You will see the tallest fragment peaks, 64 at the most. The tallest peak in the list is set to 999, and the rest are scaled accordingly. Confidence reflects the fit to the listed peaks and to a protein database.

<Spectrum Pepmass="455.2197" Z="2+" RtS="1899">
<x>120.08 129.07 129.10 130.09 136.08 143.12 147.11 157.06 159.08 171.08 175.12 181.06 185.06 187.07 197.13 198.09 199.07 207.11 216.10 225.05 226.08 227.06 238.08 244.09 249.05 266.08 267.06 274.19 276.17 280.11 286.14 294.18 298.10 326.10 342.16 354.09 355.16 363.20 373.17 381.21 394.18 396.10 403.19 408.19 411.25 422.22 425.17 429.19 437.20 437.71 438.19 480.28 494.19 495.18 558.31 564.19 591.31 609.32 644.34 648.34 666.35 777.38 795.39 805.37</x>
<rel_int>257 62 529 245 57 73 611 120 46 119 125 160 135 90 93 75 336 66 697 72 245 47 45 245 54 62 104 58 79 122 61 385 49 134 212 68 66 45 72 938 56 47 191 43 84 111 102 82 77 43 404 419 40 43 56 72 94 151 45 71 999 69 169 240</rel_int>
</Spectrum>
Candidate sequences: {"NEGEVSFK": 0.99}
Modifications: none; Theoretical neutral mass: 908.4240 Da; Precursor mass error: +1.0 ppm; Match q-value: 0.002; Observed mass: 908.425 Da; Specificity: one end was not made by the enzyme; Stretches of unproven order: none
Interpreted peaks:
- y6, 666.35
- y3, 381.21
- a2, 216.10
- y1, 147.11
- y1-H2O, 129.10
- y4, 480.28
- y2, 294.18
- imm(F), 120.08
- b2-H2O, 226.08
- y1-NH3, 130.09
- b2, 244.09
- y7, 795.39
- y5, 609.32
- y5-H2O, 591.31
- int(EG), 187.07
- y2-H2O, 276.17
- int(GEVS), 373.17
- y6-H2O, 648.34
- y7-H2O, 777.38
- int(GEV), 286.14
- int(EG-CO), 159.08
- y3-H2O, 363.20

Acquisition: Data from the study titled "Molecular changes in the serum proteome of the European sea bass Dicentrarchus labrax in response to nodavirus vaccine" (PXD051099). The sample originates from Dicentrarchus labrax. Recorded for this sample: material: blood serum. Protease used: trypsin. Instrument of acquisition: Orbitrap Exploris 480.